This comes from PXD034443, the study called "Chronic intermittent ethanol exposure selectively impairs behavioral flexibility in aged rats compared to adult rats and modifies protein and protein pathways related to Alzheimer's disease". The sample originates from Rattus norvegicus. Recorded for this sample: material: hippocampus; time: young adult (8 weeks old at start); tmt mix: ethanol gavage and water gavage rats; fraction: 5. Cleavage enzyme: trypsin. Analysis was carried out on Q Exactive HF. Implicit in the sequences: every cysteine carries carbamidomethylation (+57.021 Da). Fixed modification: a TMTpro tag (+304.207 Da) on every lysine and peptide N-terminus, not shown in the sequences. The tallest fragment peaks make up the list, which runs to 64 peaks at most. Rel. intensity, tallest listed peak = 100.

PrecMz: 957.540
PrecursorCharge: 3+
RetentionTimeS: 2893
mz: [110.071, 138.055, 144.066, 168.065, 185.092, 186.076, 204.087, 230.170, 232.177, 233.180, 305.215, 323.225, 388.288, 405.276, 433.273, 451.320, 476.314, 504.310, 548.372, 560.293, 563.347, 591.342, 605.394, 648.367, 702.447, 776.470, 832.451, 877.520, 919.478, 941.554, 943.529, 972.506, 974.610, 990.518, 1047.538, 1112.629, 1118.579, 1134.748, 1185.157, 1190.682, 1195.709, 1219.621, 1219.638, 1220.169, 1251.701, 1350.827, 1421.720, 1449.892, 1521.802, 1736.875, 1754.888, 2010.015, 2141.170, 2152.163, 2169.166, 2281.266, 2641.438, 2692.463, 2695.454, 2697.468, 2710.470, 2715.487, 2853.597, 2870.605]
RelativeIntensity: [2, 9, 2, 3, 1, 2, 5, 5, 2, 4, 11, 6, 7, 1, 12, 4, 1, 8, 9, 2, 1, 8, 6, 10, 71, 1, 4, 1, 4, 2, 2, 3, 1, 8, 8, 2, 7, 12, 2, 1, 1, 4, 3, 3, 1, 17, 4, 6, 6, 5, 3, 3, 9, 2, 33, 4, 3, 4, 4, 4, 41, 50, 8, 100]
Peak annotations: 451.32: y1; 548.37: y2; 605.39: y3; 702.45: y4; 1134.75: y5; 1350.83: y7; 1449.89: y8; 433.27: b1; 504.31: b2; 591.34: b3; 648.37: b4; 832.45: b6; 919.48: b7; 990.52: b8; 1047.54: b9; 1118.58: b10; 1219.62: b11; 1421.72: b13; 1736.88: b16; 2169.17: b17; 972.51: b8-H2O; 405.28: a1; 476.31: a2; 563.35: a3; 2141.17: a17; 2870.61: prec; 185.09: internal PS; 305.22: intact tag
Putative IDs:
* QASGPSSAGATTTVSEKPGPK (confidence 0.99)
Mods: only the fixed ones; Explained intensity: 65%; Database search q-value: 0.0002; Species: Rattus norvegicus; Stretches of unproven order: P5-S6, S15-E16